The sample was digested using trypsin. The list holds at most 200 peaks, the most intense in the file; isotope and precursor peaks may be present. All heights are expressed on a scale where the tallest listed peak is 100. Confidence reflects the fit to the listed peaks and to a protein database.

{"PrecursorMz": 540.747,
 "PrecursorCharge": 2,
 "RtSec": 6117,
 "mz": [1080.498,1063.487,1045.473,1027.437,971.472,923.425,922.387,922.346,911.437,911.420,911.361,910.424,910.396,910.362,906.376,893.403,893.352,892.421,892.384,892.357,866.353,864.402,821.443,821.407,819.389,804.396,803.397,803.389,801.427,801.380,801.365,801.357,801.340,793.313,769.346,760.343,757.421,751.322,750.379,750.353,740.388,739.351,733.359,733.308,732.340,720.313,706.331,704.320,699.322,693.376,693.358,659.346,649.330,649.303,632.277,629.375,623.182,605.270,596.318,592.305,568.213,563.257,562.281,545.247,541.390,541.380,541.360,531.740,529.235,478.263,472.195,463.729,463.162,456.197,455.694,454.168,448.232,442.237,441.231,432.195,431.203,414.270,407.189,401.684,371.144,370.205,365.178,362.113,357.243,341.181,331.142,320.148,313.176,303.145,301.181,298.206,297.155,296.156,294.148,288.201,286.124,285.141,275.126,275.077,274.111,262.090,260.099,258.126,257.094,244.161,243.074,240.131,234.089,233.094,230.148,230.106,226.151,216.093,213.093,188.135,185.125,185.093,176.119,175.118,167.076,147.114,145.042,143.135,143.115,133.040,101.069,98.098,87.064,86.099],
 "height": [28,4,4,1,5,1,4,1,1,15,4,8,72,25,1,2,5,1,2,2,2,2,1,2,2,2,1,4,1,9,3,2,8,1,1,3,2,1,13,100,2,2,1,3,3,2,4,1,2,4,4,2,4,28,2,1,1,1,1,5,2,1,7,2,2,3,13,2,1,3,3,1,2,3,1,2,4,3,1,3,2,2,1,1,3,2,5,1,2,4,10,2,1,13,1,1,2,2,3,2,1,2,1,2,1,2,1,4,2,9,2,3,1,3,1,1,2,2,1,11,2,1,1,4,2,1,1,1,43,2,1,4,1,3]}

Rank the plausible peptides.
[Carbamidomethyl]-IC[Carbamidomethyl]TSNC[Carbamidomethyl]IR (highly likely)

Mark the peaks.
- a1, 143.115
- y1, 175.118
- y1 13C, 176.119
- y2, 288.201
- a2, 303.145
- b2, 331.142
- int. SNC[Carbamidomethyl], 362.113
- y3-17, 431.203
- y3, 448.232
- y7^2, 455.694
- int. C[Carbamidomethyl]TSN, 463.162
- parent-18^2, 531.740
- y4-17, 545.247
- y5-17, 632.277
- y5, 649.303
- y6-18, 732.340
- y6, 750.353
- y7-17, 893.352
- b7, 906.376

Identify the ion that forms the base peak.
Ion: y6. m/z: 750.353. Corresponds to the last 6 residues (TSNCIR), charge 1+.

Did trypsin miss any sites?
Zero missed sites.